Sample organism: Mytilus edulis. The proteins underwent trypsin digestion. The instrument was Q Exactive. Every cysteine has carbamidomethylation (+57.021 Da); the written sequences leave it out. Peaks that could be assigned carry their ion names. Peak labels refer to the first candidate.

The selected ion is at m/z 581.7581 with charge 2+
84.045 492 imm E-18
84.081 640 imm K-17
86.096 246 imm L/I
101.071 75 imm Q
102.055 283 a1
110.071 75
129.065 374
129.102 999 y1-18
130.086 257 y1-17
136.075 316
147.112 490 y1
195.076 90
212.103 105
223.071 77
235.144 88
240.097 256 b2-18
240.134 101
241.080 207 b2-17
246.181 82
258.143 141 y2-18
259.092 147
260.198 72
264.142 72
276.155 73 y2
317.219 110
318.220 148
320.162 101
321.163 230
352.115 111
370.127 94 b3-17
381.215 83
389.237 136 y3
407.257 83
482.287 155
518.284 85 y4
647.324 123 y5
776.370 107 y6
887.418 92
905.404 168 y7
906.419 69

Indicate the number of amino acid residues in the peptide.
9 residues long.

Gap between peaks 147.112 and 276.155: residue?
The residue matching the gap of 129.043 is glutamate (E), residue mass 129.043.

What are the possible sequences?
EQEEEELEK, probability 99%

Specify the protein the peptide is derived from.
DNAJC11 (MEDL_44053, A0A8S3TCL9), residues 410 to 418.

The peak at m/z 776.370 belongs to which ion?
m/z 776.370 corresponds to y6, i.e. the last 6 residues (EEELEK), charge 1+.

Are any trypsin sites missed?
No missed cleavages.